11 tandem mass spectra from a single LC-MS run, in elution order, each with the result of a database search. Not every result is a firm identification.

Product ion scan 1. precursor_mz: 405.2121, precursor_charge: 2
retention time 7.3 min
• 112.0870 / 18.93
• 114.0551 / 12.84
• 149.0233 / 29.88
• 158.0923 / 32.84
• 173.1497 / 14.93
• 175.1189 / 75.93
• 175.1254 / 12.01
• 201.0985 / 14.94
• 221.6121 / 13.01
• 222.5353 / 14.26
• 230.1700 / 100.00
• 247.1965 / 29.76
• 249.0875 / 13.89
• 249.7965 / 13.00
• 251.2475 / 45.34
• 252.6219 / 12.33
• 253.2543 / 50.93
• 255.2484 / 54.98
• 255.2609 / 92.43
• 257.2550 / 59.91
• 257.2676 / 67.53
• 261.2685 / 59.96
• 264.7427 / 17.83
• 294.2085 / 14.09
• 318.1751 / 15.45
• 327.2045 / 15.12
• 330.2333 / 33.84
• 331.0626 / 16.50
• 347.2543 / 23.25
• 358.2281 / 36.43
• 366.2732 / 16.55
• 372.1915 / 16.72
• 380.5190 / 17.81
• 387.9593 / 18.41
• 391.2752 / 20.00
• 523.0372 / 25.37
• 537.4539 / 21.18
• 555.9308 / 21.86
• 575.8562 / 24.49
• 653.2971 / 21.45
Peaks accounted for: no assignments
Assignment: unassigned

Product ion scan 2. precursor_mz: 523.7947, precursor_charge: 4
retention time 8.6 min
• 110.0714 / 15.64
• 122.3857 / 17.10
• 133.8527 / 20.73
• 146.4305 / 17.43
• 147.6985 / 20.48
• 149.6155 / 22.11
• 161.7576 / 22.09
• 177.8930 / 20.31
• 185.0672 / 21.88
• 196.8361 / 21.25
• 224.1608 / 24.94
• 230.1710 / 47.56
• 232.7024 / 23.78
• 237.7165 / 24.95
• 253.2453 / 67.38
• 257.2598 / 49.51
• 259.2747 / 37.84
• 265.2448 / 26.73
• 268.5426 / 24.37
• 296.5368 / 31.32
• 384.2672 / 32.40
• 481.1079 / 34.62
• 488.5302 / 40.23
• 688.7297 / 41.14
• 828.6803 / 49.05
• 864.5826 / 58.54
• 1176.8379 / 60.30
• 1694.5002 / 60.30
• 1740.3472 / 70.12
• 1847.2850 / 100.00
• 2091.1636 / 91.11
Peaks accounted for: no assignments
Assignment: no peptide assigned

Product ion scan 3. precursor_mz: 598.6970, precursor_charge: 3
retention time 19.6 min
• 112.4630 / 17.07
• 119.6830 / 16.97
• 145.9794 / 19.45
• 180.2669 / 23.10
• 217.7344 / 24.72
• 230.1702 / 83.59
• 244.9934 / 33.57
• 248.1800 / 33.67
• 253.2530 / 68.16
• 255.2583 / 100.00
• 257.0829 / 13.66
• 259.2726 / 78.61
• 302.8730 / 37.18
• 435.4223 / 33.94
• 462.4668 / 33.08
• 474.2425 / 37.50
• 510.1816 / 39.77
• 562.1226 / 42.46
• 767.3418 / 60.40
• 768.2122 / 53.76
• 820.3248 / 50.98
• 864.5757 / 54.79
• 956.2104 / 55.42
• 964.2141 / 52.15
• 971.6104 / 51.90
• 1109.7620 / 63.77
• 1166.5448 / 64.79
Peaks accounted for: no assignments
Assignment: unknown

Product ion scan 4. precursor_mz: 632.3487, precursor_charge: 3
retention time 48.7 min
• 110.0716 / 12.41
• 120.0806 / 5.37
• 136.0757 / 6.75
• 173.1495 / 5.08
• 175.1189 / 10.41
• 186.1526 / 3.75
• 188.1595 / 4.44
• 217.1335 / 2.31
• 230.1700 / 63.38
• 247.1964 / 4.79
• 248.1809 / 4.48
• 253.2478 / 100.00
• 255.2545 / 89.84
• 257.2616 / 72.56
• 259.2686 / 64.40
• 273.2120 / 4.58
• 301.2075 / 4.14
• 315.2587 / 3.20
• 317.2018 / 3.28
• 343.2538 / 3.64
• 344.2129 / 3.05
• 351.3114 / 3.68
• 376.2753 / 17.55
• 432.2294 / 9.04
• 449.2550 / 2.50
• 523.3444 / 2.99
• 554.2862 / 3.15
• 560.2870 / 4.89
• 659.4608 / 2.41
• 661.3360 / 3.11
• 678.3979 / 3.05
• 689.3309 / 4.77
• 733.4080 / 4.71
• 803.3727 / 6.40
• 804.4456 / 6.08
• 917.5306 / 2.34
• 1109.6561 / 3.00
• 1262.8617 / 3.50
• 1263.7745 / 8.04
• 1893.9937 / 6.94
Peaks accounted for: {"y1 +K[+229.1629]": 376.2753, "y4 +SSQ": 678.3979, "b1 +[+229.1629]-L": 343.2538, "b4 +FNE": 733.4080, "b5 +A": 804.4456, "b6 +L": 917.5306, "a1": 315.2587, "Imm-H": 110.0716, "Imm-F": 120.0806, "Imm-Y": 136.0757, "whole tag": 230.1700}
Assignment: [+229.1629]-LFNEALYHSSQK[+229.1629]
Assignment confidence: 75%

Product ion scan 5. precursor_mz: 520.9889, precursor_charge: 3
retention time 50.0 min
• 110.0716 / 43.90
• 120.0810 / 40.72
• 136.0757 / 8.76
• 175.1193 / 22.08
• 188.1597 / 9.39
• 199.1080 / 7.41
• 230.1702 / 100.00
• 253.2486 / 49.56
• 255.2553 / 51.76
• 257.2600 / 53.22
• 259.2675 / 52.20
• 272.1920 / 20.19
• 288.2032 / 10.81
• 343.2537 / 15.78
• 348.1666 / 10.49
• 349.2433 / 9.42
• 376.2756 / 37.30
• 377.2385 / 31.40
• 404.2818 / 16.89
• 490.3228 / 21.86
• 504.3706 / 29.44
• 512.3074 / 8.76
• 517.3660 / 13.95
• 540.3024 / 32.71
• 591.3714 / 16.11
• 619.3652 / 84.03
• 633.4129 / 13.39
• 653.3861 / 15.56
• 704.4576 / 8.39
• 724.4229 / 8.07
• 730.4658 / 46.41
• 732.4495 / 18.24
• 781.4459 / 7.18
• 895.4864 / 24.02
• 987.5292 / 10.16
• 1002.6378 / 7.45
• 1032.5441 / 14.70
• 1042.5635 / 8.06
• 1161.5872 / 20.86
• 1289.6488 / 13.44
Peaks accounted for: no assignments
Assignment: unidentified

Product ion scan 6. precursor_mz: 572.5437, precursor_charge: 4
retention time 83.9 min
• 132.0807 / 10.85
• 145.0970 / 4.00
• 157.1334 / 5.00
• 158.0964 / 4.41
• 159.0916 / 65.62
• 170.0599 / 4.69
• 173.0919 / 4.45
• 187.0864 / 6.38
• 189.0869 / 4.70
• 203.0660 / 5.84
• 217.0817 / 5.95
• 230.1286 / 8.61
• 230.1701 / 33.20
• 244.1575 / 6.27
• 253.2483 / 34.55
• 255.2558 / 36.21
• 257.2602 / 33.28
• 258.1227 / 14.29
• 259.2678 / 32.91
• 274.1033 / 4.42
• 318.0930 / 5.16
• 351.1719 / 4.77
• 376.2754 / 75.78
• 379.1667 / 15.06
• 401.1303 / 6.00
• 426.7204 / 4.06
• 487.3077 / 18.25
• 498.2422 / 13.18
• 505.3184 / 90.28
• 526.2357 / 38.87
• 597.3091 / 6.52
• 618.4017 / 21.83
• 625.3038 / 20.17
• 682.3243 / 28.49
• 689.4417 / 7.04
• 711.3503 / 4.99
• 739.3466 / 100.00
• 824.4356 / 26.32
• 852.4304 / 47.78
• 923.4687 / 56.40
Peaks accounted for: {"y1 +K[+229.1629]": 376.2754, "y2 +E": 505.3184, "y3 +L": 618.4017, "y4 +A": 689.4417, "b1 +[+229.1629]-C[+45.9877]": 379.1667, "b2 +F": 526.2357, "b3 +V": 625.3038, "b4 +G": 682.3243, "b5 +G": 739.3466, "b6 +L": 852.4304, "b7 +A": 923.4687, "y2-H2O": 487.3077, "y2-H2O++": 244.1575, "a1": 351.1719, "a2": 498.2422, "a3": 597.3091, "a5": 711.3503, "a6": 824.4356, "int(AT-CO)": 145.0970, "int(AT)": 173.0919, "int(TD-CO)": 189.0869, "int(DS)": 203.0660, "int(TD)": 217.0817, "int(AW-CO)": 230.1286, "int(AW)": 258.1227, "int(SDA)": 274.1033, "int(DSD)": 318.0930, "Imm-W": 159.0916, "whole tag": 230.1701}
Assignment: [+229.1629]-C[+45.9877]FVGGLAWATDSDALEK[+229.1629]
Assignment confidence: 90%
Species: Pisum sativum

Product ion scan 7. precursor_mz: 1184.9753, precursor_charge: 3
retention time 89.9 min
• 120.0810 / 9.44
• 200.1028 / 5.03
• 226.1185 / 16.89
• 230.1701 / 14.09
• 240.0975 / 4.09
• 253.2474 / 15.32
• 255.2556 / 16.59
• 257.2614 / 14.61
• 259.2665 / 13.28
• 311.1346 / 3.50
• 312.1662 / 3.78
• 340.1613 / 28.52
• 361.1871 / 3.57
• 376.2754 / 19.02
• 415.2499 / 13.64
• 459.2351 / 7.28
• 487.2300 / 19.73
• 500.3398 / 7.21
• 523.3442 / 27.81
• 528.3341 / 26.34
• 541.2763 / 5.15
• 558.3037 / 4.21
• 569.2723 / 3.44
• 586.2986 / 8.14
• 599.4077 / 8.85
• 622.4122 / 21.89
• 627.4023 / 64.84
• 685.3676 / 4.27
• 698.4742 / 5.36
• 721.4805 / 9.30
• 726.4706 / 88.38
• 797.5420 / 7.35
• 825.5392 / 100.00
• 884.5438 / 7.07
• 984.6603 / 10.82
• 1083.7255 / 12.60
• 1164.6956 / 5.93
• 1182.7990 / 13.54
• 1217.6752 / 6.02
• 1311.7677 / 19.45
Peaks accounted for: no assignments
Assignment: unassigned

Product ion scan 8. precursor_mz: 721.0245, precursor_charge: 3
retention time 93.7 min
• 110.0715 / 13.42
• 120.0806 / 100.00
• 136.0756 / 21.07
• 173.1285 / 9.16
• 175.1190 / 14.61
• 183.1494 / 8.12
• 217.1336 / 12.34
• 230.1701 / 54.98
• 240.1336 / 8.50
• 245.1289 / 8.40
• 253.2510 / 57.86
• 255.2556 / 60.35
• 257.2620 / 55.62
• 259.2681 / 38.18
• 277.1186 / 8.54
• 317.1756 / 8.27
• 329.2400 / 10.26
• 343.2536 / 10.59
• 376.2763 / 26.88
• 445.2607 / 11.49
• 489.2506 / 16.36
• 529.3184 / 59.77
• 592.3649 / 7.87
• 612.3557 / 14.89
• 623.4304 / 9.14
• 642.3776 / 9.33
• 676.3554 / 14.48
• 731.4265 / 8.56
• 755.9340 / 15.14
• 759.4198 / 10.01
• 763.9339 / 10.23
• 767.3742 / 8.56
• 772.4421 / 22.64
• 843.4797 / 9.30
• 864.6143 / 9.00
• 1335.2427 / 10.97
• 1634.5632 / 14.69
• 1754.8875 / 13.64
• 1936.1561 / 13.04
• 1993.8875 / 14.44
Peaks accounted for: no assignments
Assignment: no peptide assigned

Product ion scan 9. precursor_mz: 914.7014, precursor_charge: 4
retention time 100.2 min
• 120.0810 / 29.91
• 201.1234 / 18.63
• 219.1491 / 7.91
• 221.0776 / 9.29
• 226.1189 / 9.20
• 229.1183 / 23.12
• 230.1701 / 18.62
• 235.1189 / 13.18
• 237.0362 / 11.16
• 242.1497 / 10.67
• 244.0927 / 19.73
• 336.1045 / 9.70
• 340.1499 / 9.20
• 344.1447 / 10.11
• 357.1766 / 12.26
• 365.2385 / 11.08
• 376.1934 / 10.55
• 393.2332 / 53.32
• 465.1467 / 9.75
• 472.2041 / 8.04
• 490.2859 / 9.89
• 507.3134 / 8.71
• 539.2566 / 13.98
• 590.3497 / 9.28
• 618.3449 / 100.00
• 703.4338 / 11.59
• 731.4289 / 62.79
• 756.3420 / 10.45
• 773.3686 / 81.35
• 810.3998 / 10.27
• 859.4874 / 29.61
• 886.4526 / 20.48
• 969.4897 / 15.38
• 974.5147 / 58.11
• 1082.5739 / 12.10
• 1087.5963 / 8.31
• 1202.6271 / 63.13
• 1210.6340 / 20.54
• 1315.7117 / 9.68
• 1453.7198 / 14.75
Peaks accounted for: {"y3 +NSR": 376.1934, "y4 +Y": 539.2566, "y6 +PH": 773.3686, "y7 +L": 886.4526, "b1 +[+229.1629]-Y": 393.2332, "b2 +P": 490.2859, "b3 +Q": 618.3449, "b4 +L": 731.4289, "b5 +Q": 859.4874, "b6 +D": 974.5147, "b7 +L": 1087.5963, "b8 +D": 1202.6271, "b9 +L": 1315.7117, "y6-NH3": 756.3420, "y8-CH4SO": 969.4897, "y9-CH4SO": 1082.5739, "y11-CH4SO": 1210.6340, "y13-CH4SO": 1453.7198, "a1": 365.2385, "a3": 590.3497, "a4": 703.4338, "int(DL-CO)": 201.1234, "int(PQ)": 226.1189, "int(DL)": 229.1183, "int(PH)": 235.1189, "int(SC[+45.9877])": 237.0362, "int(QL)": 242.1497, "int(QD)": 244.0927, "int(VSC[+45.9877])": 336.1045, "int(DLD)": 344.1447, "int(LQD)": 357.1766, "int(SC[+45.9877]VE)": 465.1467, "int(QDLD)": 472.2041, "Imm-F": 120.0810, "whole tag": 230.1701}
Assignment: [+229.1629]-YPQLQDLDLFVSC[+45.9877]VEINEGALM[+15.9949]LPHYNSR
Assignment confidence: 90%

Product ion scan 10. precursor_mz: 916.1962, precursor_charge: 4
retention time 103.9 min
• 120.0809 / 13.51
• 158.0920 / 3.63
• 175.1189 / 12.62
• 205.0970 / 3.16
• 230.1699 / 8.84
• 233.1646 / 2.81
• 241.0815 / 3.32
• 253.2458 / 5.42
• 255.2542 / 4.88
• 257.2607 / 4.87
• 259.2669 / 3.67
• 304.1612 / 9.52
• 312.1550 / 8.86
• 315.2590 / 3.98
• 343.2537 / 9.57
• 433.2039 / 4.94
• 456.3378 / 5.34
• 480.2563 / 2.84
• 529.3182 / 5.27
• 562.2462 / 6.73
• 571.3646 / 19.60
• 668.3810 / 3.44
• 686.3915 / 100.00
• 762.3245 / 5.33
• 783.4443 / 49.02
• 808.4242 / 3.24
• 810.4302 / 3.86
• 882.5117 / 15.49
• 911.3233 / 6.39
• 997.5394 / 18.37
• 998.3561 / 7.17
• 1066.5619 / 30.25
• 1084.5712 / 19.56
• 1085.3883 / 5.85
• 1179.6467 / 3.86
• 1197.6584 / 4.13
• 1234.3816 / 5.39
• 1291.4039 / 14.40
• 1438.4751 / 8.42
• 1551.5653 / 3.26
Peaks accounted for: no assignments
Assignment: not identified

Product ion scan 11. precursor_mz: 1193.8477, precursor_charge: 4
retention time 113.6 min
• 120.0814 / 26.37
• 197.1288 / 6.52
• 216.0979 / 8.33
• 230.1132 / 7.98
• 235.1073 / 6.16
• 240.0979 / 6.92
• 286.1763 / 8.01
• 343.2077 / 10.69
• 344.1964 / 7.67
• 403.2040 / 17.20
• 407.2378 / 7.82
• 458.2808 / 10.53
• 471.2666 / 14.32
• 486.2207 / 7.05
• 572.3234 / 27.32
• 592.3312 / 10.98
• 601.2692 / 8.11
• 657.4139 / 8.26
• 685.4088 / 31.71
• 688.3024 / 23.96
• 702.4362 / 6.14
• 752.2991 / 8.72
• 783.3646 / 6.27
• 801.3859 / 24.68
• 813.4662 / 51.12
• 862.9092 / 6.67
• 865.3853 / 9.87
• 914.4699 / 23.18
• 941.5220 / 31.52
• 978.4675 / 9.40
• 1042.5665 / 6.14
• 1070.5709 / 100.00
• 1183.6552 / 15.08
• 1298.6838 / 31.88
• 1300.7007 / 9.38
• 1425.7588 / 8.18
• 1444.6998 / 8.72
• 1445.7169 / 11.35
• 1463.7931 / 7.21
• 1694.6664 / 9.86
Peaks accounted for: {"y3 +NNR": 403.2040, "y6 +SM[+15.9949]D": 752.2991, "y7 +L": 865.3853, "y8 +I": 978.4675, "b2 +[+229.1629]-LD": 458.2808, "b3 +N": 572.3234, "b4 +L": 685.4088, "b5 +Q": 813.4662, "b6 +Q": 941.5220, "b7 +E": 1070.5709, "b8 +I": 1183.6552, "b9 +D": 1298.6838, "y5-CH4SO": 601.2692, "y6-CH4SO": 688.3024, "y7-CH4SO": 801.3859, "y8-CH4SO": 914.4699, "y13-CH4SO": 1444.6998, "a4": 657.4139, "a7": 1042.5665, "int(SQ)": 216.0979, "int(QT)": 230.1132, "int(LTA)": 286.1763, "int(QEID)": 486.2207, "Imm-F": 120.0814}
Assignment: [+229.1629]-LDNLQQEIDFLTALYQAELSQMQTQISETNVILSM[+15.9949]DNNR
Assignment confidence: 90%
Calculated mass: 4771.3524 Da
Mass error: +2.0 ppm
Explained intensity: 79%
Backbone bonds with an ion: 12 of 38
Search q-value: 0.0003
Species: Homo sapiens
Order not fixed by the main ion series: L1-D2, F10-V31, S34-D36, N37-R39

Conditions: The analysed material came from Lathyrus oleraceus subsp. oleraceus. Recorded for this sample: material: seed protein isolate. The sample was digested using trypsin. Instrument: Q Exactive.